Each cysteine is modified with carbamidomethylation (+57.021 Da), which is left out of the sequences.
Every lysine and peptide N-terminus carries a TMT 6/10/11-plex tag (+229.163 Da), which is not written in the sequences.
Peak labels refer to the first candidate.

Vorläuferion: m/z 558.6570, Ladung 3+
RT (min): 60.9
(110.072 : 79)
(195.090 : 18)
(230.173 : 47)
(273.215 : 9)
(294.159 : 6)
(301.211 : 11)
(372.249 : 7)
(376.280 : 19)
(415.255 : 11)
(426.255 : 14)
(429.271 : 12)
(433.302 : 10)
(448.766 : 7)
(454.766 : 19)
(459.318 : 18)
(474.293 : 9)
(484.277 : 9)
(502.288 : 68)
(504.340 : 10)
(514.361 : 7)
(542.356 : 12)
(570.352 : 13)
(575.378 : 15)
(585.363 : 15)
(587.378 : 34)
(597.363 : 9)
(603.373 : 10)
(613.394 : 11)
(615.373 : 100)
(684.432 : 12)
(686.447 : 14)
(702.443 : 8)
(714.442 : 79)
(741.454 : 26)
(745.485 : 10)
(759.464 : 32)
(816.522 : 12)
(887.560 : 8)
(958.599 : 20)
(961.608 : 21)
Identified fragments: 110.072: imm H; 195.090: internal HG; 230.173: tag ion; 294.159: internal VHG; 376.280: y_1; 415.255: b_3; 426.255: b_7(2+); 454.766: b_8(2+); 474.293: a_4; 484.277: b_4-H2O; 502.288: b_4; 587.378: a_5; 597.363: b_5-H2O; 615.373: b_5; 686.447: a_6; 714.442: b_6
Rank 1: GGASLVHGVQM[Dioxidation]K 0.90
Chemical formula: C66[13C]8H126N18[15N]2O21S
Explained intensity: 63%
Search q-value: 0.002

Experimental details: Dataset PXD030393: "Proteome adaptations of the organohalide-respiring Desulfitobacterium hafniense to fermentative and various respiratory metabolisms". Source species: Desulfitobacterium hafniense DCB-2. Experimental condition: strain: DCB-2; material: cells; extract: OFF-Gel peptide fraction; fraction: 12. Digestion: trypsin. Instrument: Orbitrap Fusion Lumos, HCD.